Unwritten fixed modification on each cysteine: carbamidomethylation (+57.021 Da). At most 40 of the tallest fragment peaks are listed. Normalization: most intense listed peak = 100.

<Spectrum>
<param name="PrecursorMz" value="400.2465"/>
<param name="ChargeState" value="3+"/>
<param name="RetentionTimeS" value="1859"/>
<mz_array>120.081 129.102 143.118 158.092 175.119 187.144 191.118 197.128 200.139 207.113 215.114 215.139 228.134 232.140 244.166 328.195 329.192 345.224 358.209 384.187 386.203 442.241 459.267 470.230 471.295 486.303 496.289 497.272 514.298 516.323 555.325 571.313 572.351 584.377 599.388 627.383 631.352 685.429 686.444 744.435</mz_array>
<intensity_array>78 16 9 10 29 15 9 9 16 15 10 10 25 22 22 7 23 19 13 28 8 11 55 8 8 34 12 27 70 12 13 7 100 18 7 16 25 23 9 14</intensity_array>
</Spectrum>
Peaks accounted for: 175.119 = y1 +R, 232.140 = y2 +G, 345.224 = y3 +I, 459.267 = y4 +N, 572.351 = y5 +L, 685.429 = y6 +I, 514.298 = b5, 627.383 = b6 +I, 158.092 = y1-17, 215.114 = y2-17, 328.195 = y3-17, 442.241 = y4-17, 555.325 = y5-17, 384.187 = b4-17, 496.289 = b5-18, 497.272 = b5-17, 486.303 = a5, 599.388 = a6, 200.139 = internal NI-28, 228.134 = internal NI, 386.203 = internal GTNI
Match: KGTNIILNIGR
Confidence: near certain
Mods: none
Chemical formula: C52H95N17O15
Monoisotopic mass: 1197.7194 Da
Precursor error: -1.4 ppm
Explained intensity: 63%
Organism: Equus caballus
Neutral mass: 1197.718 Da

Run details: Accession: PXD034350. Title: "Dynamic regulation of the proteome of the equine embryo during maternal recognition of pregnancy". Sample from Equus caballus. The study examines how the proteome and transcriptome of the equine embryo change during maternal recognition of pregnancy. Embryos were collected by uterine flushing from mares on days 10 to 13 after ovulation, and proteins were compared mainly between small (≤5 mm) and large (≥7 mm) embryos. Experimental condition: material: embryo (conceptus). The proteins had been digested by trypsin. Setup: Q Exactive HF, HCD.